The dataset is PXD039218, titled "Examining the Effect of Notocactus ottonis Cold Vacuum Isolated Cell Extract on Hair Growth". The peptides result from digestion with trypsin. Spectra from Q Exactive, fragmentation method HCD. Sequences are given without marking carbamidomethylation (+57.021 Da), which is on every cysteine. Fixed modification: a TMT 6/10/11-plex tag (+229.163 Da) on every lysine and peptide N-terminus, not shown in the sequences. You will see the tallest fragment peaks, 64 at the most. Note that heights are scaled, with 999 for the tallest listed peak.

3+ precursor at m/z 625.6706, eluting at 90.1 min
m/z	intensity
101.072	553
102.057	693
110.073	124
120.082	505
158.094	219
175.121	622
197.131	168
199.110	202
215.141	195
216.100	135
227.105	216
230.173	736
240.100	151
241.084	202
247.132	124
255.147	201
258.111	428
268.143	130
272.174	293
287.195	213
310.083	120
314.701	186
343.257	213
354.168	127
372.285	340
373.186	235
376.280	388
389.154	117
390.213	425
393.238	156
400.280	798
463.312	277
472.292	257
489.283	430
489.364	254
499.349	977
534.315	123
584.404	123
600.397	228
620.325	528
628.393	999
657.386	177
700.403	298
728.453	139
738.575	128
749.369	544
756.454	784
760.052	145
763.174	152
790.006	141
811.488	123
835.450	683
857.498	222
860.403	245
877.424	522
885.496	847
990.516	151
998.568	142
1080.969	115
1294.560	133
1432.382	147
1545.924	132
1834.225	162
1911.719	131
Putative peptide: GIVEQEIQEMVSQR [firm]
Calculated mass: 1873.9771 Da
Mass error: +6.9 ppm
Backbone bonds with an ion: 12 of 13
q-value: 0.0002
Peak labels:
628.393  b(4)
499.349  b(3)
885.496  b(6)
400.280  b(2)
756.454  b(5)
230.173  whole tag
102.057  immonium E
175.121  y(1)
101.072  immonium Q
749.369  y(6)
620.325  y(5)
877.424  y(7)
489.283  y(4)
258.111  int. EQ
390.213  y(3)
372.285  a(2)
860.403  y(7)-17
373.186  y(3)-17
600.397  a(4)
857.498  a(6)
158.094  y(1)-17
287.195  b(1)
240.100  int. EQ-18
990.516  y(8)
728.453  a(5)
216.100  int. SQ
389.154  int. QEM